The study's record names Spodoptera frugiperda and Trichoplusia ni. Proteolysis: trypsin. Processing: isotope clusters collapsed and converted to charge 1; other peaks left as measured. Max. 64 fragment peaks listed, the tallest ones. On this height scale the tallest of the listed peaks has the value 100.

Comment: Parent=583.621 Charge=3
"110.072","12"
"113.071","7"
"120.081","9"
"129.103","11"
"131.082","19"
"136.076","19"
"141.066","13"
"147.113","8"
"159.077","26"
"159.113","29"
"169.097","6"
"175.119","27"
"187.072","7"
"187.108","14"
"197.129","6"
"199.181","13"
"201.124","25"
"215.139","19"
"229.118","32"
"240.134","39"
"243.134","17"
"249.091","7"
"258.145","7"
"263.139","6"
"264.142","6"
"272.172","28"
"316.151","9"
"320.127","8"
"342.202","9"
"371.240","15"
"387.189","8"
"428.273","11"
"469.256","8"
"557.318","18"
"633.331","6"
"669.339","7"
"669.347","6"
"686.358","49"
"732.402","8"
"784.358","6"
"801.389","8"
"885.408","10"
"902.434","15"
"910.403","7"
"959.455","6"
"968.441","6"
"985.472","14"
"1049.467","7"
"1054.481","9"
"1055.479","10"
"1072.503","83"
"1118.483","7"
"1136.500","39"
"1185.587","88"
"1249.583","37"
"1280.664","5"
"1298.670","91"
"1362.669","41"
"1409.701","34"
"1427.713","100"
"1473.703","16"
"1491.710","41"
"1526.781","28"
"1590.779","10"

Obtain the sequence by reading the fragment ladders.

For precursor m/z 583.621 and charge 3+: neutral mass 1747.841 Da.

With water plus a proton (19.018) as the starting point, the y ladder from the C-terminus reads:
y1 175.119: +156.101 = R
y2 272.172: +97.053 = P
y3 428.273: +156.101 = R
y4 557.318: +129.045 = E
y5 686.358: +129.040 = E
y6 801.389: +115.031 = D
y7 902.434: +101.045 = T
y8 1049.467: +147.033 = M(+15.99)
y9 1136.500: +87.033 = S
y10 1249.583: +113.083 = L/I
y11 1362.669: +113.086 = L/I
y12 1491.710: +129.041 = E
y13 1590.779: +99.069 = V
MH+ exceeds the last y ion by 158.07, corresponding to possibly A + S, or G + T (order not shown)

b-ion series, N-terminus onward, starting at 1.007 (a proton):
b2 159.077: +158.070 = possibly A + S, or G + T (order not shown)
b3 258.145: +99.068 = V
b4 387.189: +129.044 = E

Combined: {158.070}VELLSM(ox)TDEERPR. These steps give only the mass of each gap. L = Leu or Ile.

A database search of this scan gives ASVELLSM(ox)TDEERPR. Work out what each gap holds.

158.070: AS, 158.069 by calculation
Total: 1747.841 Da calculated, 1747.841 Da from the precursor.

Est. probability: 99%
Assigned peaks: a(2) (131.082), b(2)-H2O (141.066), b(2) (159.077), y(1) (175.119), b(3)-H2O (240.134), b(3) (258.145), y(2) (272.172), int SVE (316.151), int VEL (342.202), b(4) (387.189), y(3) (428.273), y(4) (557.318), y(5) (686.358), y(6)-NH3 (784.358), y(6) (801.389), y(7)-NH3 (885.408), y(7) (902.434), y(8)-CH4SO (985.472), y(8) (1049.467), y(9)-CH4SO (1072.503), y(9)-H2O (1118.483), y(9) (1136.500), y(10)-CH4SO (1185.587), y(10) (1249.583), y(11)-CH4SO (1298.670), y(11) (1362.669), y(12)-CH4SO (1427.713), y(12)-H2O (1473.703), y(12) (1491.710), y(13)-CH4SO (1526.781), y(13) (1590.779)